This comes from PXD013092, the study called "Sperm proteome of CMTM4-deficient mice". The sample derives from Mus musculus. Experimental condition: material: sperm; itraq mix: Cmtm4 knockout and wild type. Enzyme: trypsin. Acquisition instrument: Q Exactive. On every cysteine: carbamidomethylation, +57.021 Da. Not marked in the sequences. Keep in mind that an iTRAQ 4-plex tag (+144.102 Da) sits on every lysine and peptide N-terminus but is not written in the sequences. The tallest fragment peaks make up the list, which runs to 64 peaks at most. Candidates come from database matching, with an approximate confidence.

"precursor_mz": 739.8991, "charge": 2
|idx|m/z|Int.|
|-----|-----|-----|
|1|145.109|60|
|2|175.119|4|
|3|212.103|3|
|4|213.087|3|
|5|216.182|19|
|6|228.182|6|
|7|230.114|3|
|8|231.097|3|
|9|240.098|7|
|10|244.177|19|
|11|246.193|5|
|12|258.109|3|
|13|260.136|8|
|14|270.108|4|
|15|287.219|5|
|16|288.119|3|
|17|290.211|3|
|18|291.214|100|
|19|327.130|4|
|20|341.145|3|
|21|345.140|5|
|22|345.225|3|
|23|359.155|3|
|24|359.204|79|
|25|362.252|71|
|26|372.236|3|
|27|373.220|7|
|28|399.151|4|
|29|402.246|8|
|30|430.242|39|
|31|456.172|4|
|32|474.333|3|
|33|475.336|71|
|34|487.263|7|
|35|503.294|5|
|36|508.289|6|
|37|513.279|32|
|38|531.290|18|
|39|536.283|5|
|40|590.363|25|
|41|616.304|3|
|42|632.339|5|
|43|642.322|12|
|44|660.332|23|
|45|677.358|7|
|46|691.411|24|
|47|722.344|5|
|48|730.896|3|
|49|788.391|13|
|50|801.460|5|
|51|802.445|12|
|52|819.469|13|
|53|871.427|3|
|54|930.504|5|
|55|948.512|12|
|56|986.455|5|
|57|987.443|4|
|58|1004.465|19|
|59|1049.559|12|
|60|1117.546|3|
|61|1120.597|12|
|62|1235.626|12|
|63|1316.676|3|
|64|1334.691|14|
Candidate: VDATEQTDLAK [secure]
Calculated monoisotopic mass: 1477.7868 Da; Precursor mass error: -2.1 ppm; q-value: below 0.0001; Protein match: Protein disulfide-isomerase A4 (Pdia4, P08003); Species: Mus musculus; Neutral mass: 1477.784 Da; Residues the ladder does not order: none
Annotation: 145.109 whole tag | 212.103 int. QT-H2O | 213.087 int. TE-H2O | 216.182 a1 | 230.114 int. QT | 231.097 int. TE | 240.098 int. EQ-H2O | 244.177 b1 | 258.109 int. EQ | 270.108 int. DAT-H2O | 288.119 int. DAT | 291.214 y1 | 327.130 int. QTD-H2O | 341.145 int. TEQ-H2O | 345.140 int. QTD | 345.225 y2-NH3 | 359.155 int. TEQ | 359.204 b2 | 362.252 y2 | 402.246 a3 | 430.242 b3 | 475.336 y3 | 503.294 a4 | 513.279 b4-H2O | 531.290 b4 | 590.363 y4 | 632.339 a5 | 642.322 b5-H2O | 660.332 b5 | 691.411 y5 | 730.896 precursor-H2O++ | 788.391 b6 | 801.460 y6-H2O | 802.445 y6-NH3 | 819.469 y6 | 871.427 b7-H2O | 930.504 y7-H2O | 948.512 y7 | 986.455 b8-H2O | 987.443 b8-NH3 | 1004.465 b8 | 1049.559 y8 | 1117.546 b9 | 1120.597 y9 | 1235.626 y10